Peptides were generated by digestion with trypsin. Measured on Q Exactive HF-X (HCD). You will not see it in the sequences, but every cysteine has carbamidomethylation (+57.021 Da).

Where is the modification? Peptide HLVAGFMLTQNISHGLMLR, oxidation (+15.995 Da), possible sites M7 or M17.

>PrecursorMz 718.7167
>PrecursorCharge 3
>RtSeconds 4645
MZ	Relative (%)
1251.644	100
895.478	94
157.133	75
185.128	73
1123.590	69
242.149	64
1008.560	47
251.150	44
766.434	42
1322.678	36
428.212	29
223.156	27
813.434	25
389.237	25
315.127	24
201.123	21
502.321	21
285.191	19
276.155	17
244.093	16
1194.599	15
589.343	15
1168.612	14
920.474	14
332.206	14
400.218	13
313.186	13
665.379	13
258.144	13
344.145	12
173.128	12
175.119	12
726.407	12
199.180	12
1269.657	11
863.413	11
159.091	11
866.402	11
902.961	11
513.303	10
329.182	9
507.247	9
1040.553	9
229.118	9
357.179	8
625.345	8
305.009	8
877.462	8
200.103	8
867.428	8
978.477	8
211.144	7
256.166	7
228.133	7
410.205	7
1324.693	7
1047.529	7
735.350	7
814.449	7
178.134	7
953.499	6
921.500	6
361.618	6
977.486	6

Assigned site M7: HLVAGFM[Oxidation]LTQNISHGLMLR. The signal assigned to y5 at 589.343, y7 at 813.434 and y10 at 1168.612 is compatible with M7 and not with M17.

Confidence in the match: 99%
Explained peaks: 175.12 is y1, 223.16 is a2, 228.13 is VAG internal, 251.15 is b2, 332.21 is b3-H2O, 589.34 is y5, 625.35 is b6, 726.41 is y6, 813.43 is y7, 867.43 is y15++, 902.96 is y16++, 1040.55 is y9, 1168.61 is y10, 1251.64 is y11-H2O, 1269.66 is y11, 1324.69 is b12-NH3
Probable co-eluting peptide: LAGADIETYLLEK/2 at m/z 718.39, with 185.13 is b2, 242.15 is b3, 276.16 is y2, 313.19 is b4, 389.24 is y3, 428.21 is b5, 502.32 is y4, 665.38 is y5, 766.43 is y6, 1008.56 is y8, 1047.53 is b10, 1322.68 is y12